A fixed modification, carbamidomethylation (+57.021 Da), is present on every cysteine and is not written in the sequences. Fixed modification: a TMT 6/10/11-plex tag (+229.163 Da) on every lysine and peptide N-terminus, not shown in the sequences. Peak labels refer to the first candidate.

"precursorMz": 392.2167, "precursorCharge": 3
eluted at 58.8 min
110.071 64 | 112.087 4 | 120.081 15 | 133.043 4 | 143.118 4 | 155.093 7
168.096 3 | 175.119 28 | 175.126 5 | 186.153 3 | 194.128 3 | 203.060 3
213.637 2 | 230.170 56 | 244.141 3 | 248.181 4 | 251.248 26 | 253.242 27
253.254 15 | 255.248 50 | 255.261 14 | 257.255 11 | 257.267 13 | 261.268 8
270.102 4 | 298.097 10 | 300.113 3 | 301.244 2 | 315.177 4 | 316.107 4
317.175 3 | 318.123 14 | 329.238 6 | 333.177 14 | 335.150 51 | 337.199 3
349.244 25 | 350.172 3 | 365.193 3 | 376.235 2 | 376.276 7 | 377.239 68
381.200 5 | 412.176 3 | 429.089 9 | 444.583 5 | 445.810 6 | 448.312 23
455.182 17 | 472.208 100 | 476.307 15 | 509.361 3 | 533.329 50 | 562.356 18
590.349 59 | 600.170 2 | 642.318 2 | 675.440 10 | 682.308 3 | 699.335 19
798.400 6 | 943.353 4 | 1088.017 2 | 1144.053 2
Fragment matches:
110.071,Imm-H
112.087,Imm-R-NH3
120.081,Imm-F
133.043,Imm-C(cam)
175.119,y1
230.170,whole tag
270.102,int. HC-CO
298.097,int. HC
318.123,y2-NH3
335.150,y2
349.244,a1
350.172,y6^2+
365.193,int. GGIH
377.239,b1
448.312,a2
455.182,y3-NH3
472.208,y3
476.307,b2
533.329,b3
562.356,a4
590.349,b4
642.318,y5
682.308,y6-NH3
699.335,y6
798.400,y7
Peptide candidates:
1. FVGGIHCR [99%]
Modifications: only the fixed ones
Calculated monoisotopic mass: 1173.6280 Da
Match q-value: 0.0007
Residues whose order the peaks leave open: none

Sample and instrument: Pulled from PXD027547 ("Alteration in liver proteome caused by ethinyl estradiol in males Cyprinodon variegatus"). This sample is of Cyprinodon variegatus origin. Liver proteins extracted in urea/thiourea/CHAPS by sonication, acetone precipitated, trypsin digested, TMT10-plex labelled, pooled, high-pH reversed-phase fractionated into 8 fractions; nanoLC (EASY-nLC) ESI-MS/MS on LTQ Orbitrap Elite. Conditions of this sample: run type: fraction series; material: liver; sex: male; TMT mix: 5 ethinyl estradiol 100 ng/L pools and 5 solvent control (DMSO) pools; time: 7 days exposure. Protein digestion was performed with trypsin. The experiment used LTQ Orbitrap Elite as its mass spectrometer.